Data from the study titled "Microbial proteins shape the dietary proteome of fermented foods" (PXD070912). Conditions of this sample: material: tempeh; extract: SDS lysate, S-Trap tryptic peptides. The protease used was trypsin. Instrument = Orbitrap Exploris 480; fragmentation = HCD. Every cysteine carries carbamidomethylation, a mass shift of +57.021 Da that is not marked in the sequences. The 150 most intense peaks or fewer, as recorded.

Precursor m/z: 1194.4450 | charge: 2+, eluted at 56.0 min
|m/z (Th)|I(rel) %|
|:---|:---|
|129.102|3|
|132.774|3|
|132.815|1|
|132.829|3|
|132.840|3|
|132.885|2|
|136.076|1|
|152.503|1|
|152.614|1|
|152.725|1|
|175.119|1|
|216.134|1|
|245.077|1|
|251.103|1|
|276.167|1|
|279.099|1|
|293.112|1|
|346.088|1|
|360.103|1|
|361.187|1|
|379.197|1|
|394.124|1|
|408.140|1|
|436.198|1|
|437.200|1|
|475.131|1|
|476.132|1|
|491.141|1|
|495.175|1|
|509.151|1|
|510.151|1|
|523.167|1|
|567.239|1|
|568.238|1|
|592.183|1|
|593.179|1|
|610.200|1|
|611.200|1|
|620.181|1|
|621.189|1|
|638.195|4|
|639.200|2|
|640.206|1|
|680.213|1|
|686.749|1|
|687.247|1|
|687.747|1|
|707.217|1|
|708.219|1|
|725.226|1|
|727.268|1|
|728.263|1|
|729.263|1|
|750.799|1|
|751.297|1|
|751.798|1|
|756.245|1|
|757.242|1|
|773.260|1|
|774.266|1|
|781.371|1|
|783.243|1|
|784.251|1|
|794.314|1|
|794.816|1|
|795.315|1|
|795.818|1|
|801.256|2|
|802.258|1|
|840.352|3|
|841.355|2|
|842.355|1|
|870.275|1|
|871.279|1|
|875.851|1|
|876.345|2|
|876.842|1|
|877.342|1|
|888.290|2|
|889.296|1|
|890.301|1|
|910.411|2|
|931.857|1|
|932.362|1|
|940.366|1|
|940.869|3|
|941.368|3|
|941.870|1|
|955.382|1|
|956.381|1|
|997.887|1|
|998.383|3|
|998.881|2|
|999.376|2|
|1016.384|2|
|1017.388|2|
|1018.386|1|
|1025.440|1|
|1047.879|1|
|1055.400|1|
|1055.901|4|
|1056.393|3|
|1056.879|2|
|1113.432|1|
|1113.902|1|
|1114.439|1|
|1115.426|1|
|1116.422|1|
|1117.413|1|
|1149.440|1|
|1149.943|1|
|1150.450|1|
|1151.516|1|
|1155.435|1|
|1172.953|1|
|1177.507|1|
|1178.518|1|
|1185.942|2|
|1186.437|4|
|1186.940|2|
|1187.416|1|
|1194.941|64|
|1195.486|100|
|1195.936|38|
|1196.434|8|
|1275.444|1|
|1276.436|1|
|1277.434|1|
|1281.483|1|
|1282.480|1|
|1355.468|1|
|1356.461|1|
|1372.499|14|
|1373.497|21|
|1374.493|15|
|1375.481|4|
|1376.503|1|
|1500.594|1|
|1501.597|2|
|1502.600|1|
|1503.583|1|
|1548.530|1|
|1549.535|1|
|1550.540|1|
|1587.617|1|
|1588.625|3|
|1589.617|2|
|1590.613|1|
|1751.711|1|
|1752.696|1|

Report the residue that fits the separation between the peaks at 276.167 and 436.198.
The gap amounts to 160.031; the matching residue is cysteine (C) with carbamidomethylation at residue mass 160.031.

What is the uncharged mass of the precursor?
By the relation M = (m/z − 1.00728) × 2, M is 2386.875 Da.

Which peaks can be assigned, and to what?
m/z 175.119: y1 +R
m/z 276.167: y2 +T
m/z 436.198: y3 +C
m/z 567.239: y4 +M
m/z 727.268: y5 +C
m/z 840.352: y6 +L
m/z 955.382: y7 +D
m/z 1115.426: y8 +C
m/z 1275.444: y9 +C
m/z 1372.499: y10 +P
m/z 686.749: y10++
m/z 1500.594: y11 +K
m/z 750.799: y11++
m/z 1587.617: y12 +S
m/z 794.314: y12++
m/z 875.851: y13++ +Y
m/z 940.366: y14++ +E
m/z 997.887: y15++ +D
m/z 1055.400: y16++ +D
m/z 279.099: b2 +YD
m/z 394.124: b3 +D
m/z 509.151: b4 +D
m/z 638.195: b5 +E
m/z 801.256: b6 +Y
m/z 888.290: b7 +S
m/z 1016.384: b8 +K
m/z 1113.432: b9 +P
m/z 1548.530: b12 +CCD
m/z 1355.468: y10-NH3
m/z 931.857: y14-NH3++
m/z 491.141: b4-H2O
m/z 620.181: b5-H2O
m/z 783.243: b6-H2O
m/z 870.275: b7-H2O
m/z 998.383: b8-H2O
m/z 251.103: a2
m/z 610.200: a5
m/z 773.260: a6
m/z 1185.942: prec-NH3++
m/z 346.088: int. DDD
m/z 360.103: int. DDE
m/z 361.187: int. YSK-H2O
m/z 379.197: int. YSK
m/z 408.140: int. DEY
m/z 475.131: int. DDDE
m/z 495.175: int. DEYS
m/z 523.167: int. DDEY
m/z 136.076: Imm-Y
m/z 437.200: y3 isotope
m/z 476.132: int. DDDE isotope
m/z 510.151: b4 isotope
m/z 568.238: y4 isotope
m/z 611.200: a5 isotope
m/z 621.189: b5-H2O isotope
m/z 639.200: b5 isotope
m/z 640.206: b5 2nd isotope
m/z 687.247: y10++ isotope
m/z 687.747: y10++ 2nd isotope
m/z 751.297: y11++ isotope
m/z 751.798: y11++ 2nd isotope
m/z 774.266: a6 isotope
m/z 784.251: b6-H2O isotope
m/z 794.816: y12++ isotope
m/z 795.315: y12++ 2nd isotope
m/z 795.818: y12++ 3rd isotope
m/z 802.258: b6 isotope
m/z 841.355: y6 isotope
m/z 842.355: y6 2nd isotope
m/z 871.279: b7-H2O isotope
m/z 889.296: b7 isotope
m/z 890.301: b7 2nd isotope
m/z 932.362: y14-NH3++ isotope
m/z 956.381: y7 isotope
m/z 1017.388: b8 isotope
m/z 1018.386: b8 2nd isotope
m/z 1114.439: b9 isotope
m/z 1116.422: y8 isotope
m/z 1186.437: prec-NH3++ isotope
m/z 1186.940: prec-NH3++ 2nd isotope
m/z 1276.436: y9 isotope
m/z 1277.434: y9 2nd isotope
m/z 1356.461: y10-NH3 isotope
m/z 1373.497: y10 isotope
m/z 1374.493: y10 2nd isotope
m/z 1501.597: y11 isotope
m/z 1502.600: y11 2nd isotope
m/z 1549.535: b12 isotope
m/z 1550.540: b12 2nd isotope

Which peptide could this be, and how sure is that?
#1 YDDDEYSKPCCDLCMCTR, probability 99%

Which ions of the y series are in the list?
y1, y2, y3, y4, y5, y6, y7, y8, y9, y10, y11, y12, y13, y14, y15 and y16.

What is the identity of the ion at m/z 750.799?
The ion at m/z 750.799 is y11++, corresponding to the last 11 residues (KPCCDLCMCTR), charge 2+.

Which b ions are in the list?
b2, b3, b4, b5, b6, b7, b8, b9 and b12.